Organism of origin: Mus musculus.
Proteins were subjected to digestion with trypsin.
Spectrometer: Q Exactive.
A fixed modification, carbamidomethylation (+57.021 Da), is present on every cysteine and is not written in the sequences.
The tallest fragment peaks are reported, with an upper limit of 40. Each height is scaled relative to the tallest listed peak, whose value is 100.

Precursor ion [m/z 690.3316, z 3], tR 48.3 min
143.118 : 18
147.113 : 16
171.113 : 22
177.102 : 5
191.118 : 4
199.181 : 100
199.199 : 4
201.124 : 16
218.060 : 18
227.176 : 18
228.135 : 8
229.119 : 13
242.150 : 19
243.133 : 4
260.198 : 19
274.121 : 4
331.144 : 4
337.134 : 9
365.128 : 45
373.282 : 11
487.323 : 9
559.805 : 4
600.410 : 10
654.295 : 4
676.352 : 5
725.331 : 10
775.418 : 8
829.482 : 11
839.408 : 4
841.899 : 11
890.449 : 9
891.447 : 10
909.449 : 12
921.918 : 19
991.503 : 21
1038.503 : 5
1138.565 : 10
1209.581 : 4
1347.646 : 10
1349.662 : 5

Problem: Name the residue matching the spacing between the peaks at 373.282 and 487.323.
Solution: The spacing comes out at 114.041. That corresponds to asparagine (N), residue mass 114.043.

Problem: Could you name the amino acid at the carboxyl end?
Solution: The residue is lysine (K).

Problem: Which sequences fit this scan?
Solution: LICGFMDDCKNDINLLK - 0.90

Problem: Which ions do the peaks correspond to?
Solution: 199.181 [a2], 365.128 [CGF internal], 260.198 [y2], 921.918 [y15++], 227.176 [b2], 218.060 [CG internal], 201.124 [DI-CO internal], 147.113 [y1], 229.119 [DI internal], 373.282 [y3], 829.482 [y7], 841.899 [y14++], 600.410 [y5], 487.323 [y4], 228.135 [IN internal], 331.144 [ICG internal], 274.121 [IC internal]

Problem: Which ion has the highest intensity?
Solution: m/z 199.181 is identified as a2, representing the first 2 residues (LI), charge 1+, minus CO.

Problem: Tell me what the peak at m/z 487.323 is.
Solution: The peak at m/z 487.323 comes from y4, that is, the last 4 residues (NLLK), charge 1+.

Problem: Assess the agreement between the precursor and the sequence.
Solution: The expected m/z is 690.3337, making the error -3.0 ppm.